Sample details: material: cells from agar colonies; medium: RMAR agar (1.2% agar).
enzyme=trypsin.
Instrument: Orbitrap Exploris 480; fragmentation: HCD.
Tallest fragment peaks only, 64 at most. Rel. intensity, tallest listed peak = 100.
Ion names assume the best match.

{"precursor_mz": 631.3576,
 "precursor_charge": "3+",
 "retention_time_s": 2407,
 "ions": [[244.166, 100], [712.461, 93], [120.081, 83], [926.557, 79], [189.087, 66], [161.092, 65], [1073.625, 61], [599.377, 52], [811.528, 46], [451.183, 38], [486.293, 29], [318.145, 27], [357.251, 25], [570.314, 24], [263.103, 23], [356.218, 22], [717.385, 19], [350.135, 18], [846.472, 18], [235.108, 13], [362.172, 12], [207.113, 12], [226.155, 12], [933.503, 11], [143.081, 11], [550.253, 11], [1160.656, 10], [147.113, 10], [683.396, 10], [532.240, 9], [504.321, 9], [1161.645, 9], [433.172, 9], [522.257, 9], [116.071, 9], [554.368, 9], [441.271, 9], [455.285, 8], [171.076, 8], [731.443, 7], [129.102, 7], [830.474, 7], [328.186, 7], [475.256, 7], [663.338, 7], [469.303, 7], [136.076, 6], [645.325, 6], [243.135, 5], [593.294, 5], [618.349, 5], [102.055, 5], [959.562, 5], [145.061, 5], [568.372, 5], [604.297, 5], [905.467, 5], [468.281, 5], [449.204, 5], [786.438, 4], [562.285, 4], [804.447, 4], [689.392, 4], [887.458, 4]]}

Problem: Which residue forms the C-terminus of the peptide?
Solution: K = lysine.

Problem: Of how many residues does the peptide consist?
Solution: The peptide has 16 residues.

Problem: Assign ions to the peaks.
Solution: 147.113 y1, 504.321 y4, 618.349 y5, 731.443 y6, 846.472 y7, 959.562 y8, 554.368 b5, 804.447 b7, 933.503 b8, 129.102 y1-H2O, 717.385 y12-H2O++, 786.438 b7-H2O, 102.055 imm. E, 120.081 imm. F, 136.076 imm. Y

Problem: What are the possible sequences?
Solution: KAQLLYSEIDLNPLFK (confident)
Looks chimeric with: TSFDVLIEIPK, charge 2, m/z 631.36; its peaks: 189.087 b2, 244.166 y2, 357.251 y3, 451.183 b4, 486.293 y4, 550.253 b5, 599.377 y5, 663.338 b6, 712.461 y6, 811.528 y7, 905.467 b8, 926.557 y8, 1073.625 y9, 1160.656 y10